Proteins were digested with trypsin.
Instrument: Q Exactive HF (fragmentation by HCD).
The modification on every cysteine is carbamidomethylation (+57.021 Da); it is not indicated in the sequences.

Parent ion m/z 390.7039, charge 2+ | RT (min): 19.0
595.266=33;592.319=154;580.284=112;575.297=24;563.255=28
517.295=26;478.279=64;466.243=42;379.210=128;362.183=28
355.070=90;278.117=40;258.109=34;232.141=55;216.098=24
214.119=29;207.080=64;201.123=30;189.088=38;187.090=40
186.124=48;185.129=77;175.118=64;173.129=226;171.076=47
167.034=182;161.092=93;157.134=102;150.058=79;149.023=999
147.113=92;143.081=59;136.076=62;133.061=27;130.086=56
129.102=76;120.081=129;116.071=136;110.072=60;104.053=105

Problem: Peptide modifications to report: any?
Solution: No.

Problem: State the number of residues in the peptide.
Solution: The peptide is 7 residues long.

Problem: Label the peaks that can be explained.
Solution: {"y1+ +R": 175.118, "y2+ +G": 232.141, "y3+ +F": 379.210, "y4+ +V": 478.279, "y5+ +N": 592.319, "b2+ +ST": 189.088, "y3-NH3+": 362.183, "y5-NH3+": 575.297, "b2-H2O+": 171.076, "a2+": 161.092, "immonium F": 120.081}

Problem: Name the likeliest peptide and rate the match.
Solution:
1) STNVFGR, probability 99%

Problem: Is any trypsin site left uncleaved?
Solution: Zero missed sites.